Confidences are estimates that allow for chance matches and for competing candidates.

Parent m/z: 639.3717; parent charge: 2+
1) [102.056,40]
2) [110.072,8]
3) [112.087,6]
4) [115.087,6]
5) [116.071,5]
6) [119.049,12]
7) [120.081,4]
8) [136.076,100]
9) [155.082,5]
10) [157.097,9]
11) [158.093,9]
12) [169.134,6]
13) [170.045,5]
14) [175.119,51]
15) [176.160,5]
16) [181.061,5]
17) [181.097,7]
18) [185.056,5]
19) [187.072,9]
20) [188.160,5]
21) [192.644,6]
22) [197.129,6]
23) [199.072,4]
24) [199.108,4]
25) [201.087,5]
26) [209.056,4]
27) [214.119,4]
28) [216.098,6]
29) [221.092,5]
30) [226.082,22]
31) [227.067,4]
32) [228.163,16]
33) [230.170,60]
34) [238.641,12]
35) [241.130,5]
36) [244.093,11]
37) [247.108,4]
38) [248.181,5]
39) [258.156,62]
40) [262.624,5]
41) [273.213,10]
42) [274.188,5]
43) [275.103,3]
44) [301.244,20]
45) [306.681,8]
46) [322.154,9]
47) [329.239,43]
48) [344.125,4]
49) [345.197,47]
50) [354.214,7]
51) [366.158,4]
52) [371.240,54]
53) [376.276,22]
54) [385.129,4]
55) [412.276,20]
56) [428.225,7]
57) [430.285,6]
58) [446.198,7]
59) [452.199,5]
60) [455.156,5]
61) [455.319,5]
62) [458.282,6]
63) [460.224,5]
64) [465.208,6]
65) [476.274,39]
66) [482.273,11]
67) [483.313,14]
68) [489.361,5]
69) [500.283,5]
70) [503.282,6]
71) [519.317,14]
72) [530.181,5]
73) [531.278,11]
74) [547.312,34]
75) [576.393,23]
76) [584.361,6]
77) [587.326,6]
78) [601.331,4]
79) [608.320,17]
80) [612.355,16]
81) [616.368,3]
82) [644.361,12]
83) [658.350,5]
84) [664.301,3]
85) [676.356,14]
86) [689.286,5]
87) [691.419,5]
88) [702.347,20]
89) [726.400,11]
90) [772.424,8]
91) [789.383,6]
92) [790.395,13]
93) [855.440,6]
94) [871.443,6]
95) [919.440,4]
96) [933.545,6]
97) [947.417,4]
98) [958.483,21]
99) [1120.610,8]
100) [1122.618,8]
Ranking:
1. [TMT6plex]-DIEDSIK[TMT6plex] [90%]
Molecular formula: C50[13C]8H98N10[15N]2O19
Error: +0.6 ppm
Protein: Annexin A3 (Anxa3, O35639)
Position in protein: 223-229
Taxon: Mus musculus
Measured neutral mass: 1276.729 Da
Assigned peaks:
376.276  y1
489.361  y2
576.393  y3
691.419  y4
933.545  y6
345.197  b1
458.282  b2
587.326  b3
702.347  b4
789.383  b5
430.285  a2
102.056  imm E
230.170  tag ion

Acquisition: The sample analysed here came from Mus musculus. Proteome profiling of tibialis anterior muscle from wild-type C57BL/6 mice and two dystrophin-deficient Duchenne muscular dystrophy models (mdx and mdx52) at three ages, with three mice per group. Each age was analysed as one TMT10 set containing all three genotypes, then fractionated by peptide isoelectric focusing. Sample conditions: strain: C57BL/6 background; material: tibialis anterior muscle; health: mixed: healthy and Duchenne muscular dystrophy models; multiplexed genotypes: wild type, mdx, mdx52 (3 mice each); fraction: IEF fraction 18. Peptides were generated by digestion with trypsin. The measurements used Q Exactive as the mass spectrometer and HCD for fragmentation.